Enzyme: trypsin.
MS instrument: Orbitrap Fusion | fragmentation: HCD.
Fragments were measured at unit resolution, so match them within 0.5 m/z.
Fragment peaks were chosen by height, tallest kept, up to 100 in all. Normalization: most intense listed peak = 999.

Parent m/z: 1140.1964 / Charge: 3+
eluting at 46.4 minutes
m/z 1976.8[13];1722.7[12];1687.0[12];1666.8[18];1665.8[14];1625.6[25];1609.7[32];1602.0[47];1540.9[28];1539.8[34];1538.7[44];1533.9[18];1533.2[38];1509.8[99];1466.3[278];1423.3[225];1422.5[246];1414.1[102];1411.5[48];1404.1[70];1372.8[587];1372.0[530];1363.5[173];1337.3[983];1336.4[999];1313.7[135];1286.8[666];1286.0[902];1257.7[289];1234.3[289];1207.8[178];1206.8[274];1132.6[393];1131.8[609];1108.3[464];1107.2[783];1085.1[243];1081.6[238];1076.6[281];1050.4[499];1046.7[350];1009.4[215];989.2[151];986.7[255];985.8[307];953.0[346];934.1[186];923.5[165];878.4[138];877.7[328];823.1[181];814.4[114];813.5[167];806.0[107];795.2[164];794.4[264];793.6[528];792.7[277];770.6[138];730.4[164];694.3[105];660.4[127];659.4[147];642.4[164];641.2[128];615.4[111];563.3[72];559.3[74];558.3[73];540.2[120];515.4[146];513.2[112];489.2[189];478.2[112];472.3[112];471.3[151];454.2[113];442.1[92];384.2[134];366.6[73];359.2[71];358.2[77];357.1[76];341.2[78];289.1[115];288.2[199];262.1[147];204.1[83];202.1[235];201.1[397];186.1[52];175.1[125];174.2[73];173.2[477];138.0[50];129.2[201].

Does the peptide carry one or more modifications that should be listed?
None.

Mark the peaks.
y25^2 at 1336.4, y24^2 at 1286.0, y26^2 at 1372.0, y19^2 at 1050.4, a2 at 173.2, b2 at 201.1, y16^2 at 877.7, y18^2 at 985.8, y22^2 at 1206.8, y27^2 at 1422.5, y9 at 1009.4, b3 at 288.2, b5 at 489.2, y17^2 at 934.1, b27^2 or y26-17^2 at 1363.5, y15^2 at 813.5, b8-18 at 730.4, b5-18 at 471.3, b7-18 at 659.4, y2 at 262.1, a10 at 878.4, b4-18 at 384.2, y1 at 175.1, y4 at 478.2, b6-17 at 559.3, b6-18 at 558.3, y14 at 1538.7, y14 isotope at 1539.8, y31^2 at 1609.7, y15 at 1625.6, b17 isotope at 1666.8, b17 at 1665.8

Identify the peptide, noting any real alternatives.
{"SLSNSSTATGTTVIECIKSPESSESQTSQSESR": "99%"}

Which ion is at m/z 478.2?
m/z 478.2 represents y4, namely the last 4 residues (SESR), charge 1+.

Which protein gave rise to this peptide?
Nhs protein (Nhs, B7ZWM3), residues 959 to 991.